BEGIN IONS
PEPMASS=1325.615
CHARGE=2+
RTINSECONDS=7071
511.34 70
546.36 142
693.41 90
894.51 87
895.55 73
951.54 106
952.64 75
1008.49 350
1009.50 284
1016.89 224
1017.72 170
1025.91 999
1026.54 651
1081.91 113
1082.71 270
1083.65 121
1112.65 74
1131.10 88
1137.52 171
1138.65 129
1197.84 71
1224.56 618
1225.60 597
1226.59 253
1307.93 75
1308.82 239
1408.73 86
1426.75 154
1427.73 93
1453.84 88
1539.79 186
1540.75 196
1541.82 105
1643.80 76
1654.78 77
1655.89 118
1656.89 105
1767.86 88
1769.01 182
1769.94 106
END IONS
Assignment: SAVDDLPGQLDSEVSEGGSNFSVGQR (high, 90%)
PTMs: none
Elemental formula: C109H172N32O45
Calculated monoisotopic mass: 2649.2154 Da
Intensity explained: 58%
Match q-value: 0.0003
Measured neutral mass: 2649.215 Da
Stretches of unproven order: S1-L6, P7-Q9, S12-V14, S19-N20, S22-R26
Assignments: y5 = 546.36; y6 = 693.41; y8 = 894.51; y9 = 951.54; y9 iso1 = 952.64; y10 = 1008.49; y10 iso1 = 1009.50; y20++ = 1025.91; y11 = 1137.52; y11 iso1 = 1138.65; y12 = 1224.56; y12 iso1 = 1225.60; b14-H2O = 1408.73; b14 = 1426.75; b14 iso1 = 1427.73; y15 = 1539.79; y15 iso1 = 1540.75; y16 = 1654.78; y17 = 1767.86

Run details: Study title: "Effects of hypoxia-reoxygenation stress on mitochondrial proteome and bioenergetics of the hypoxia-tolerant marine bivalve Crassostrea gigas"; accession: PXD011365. The sample material stems from Magallana gigas. Experimental condition: material: gill mitochondria; extract: phosphoprotein-enriched mitochondrial proteins. Digestion enzyme: trypsin. Frag. method: CID. Expect fragment mass errors of up to 0.5 m/z.